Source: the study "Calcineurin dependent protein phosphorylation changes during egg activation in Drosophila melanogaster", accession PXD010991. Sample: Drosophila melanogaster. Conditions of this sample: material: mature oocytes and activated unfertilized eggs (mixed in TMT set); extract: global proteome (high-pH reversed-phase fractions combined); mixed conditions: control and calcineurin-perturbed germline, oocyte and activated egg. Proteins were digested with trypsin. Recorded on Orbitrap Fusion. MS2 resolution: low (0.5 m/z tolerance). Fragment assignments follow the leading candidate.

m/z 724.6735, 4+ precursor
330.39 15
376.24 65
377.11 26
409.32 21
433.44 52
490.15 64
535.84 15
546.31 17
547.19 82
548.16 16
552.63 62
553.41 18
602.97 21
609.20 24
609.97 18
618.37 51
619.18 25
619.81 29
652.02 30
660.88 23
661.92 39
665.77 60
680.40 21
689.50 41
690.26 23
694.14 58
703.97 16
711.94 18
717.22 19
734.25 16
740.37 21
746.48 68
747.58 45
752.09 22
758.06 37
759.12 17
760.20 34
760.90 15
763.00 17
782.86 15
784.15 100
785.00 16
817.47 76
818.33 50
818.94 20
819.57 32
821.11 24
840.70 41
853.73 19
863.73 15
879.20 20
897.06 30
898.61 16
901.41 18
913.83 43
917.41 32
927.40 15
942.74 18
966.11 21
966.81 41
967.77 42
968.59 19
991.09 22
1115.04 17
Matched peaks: y1 +K(tmt) at 376.24 | y2 +N at 490.15 | y3 +G at 547.19 | y4 +A at 618.37 | y5 +A at 689.50 | y6 +G at 746.48 | y7 +A at 817.47 | y7^2 at 409.32 | y15^2 at 784.15 | y16^2 +I at 840.70 | y17^2 +L at 897.06 | b5 at 740.37 | b8^2 +IIH at 552.63 | b9^2 +L at 609.20 | b12^2 +IGQ at 758.06 | b17^3 at 660.88 | b21^3 at 760.20 | y8-H2O at 898.61 | b11^2 or b18^3 at 694.14 | y3 isotope at 548.16 | y4 isotope at 619.18 | y7 isotope at 818.33
Best hit: (tmt)-GVPQEIIHLIGQGISAHVAGAAGNK(tmt), probability 99%
Modifications: a TMT 6/10/11-plex tag on the N-terminus and a TMT 6/10/11-plex tag on K25
Theoretical neutral mass: 2894.6496 Da
Backbone bonds with an ion: 13 of 24
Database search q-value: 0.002
Observed mass: 2894.665 Da
Order taken from the database: G1-E5, I6-H8, G11-Q12, G13-H17